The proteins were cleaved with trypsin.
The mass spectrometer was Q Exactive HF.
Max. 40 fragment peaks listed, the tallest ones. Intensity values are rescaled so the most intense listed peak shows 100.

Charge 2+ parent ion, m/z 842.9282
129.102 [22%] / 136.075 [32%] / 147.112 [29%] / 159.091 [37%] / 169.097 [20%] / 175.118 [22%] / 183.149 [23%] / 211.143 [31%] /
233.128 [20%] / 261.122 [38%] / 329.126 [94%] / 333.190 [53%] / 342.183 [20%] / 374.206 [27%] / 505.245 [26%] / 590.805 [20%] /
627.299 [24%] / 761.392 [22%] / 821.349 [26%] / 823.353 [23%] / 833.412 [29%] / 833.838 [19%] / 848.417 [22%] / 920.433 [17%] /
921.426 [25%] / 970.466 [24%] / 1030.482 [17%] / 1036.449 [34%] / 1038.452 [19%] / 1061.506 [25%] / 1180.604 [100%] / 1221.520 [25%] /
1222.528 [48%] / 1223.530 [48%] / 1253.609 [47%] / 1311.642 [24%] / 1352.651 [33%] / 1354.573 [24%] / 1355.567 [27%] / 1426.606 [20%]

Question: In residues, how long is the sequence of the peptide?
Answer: It has 15 residues.

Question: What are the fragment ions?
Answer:
y1-H2O+: 129.102
immonium Y: 136.075
y1+: 147.112
immonium W: 159.091
int. PI-CO: 183.149
int. PI: 211.143
a2+: 233.128
b2+: 261.122
y2+: 333.190
int. PIM: 342.183
b3+: 374.206
b4+: 505.245
y11++: 590.805
b12++: 627.299
y14++: 761.392
y8+: 833.412
y9+: 970.466
y11+: 1180.604
y12+: 1311.642
b13+: 1352.651

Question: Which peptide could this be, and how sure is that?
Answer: YPIMPIHGEGSAVWK 0.99

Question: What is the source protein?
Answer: Uncharacterized protein LOC116306312 (LOC116306312, A0A6P8J3P4, Actinia tenebrosa), residues 565 to 579 (shared; other genes: 1).

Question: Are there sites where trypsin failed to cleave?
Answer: No missed cleavages.

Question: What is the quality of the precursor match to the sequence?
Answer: theoretical_mz=842.9294; error=-1.5 ppm.

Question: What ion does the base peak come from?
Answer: Identity of m/z 1180.604: y11+ - the last 11 residues (PIHGEGSAVWK), charge 1+.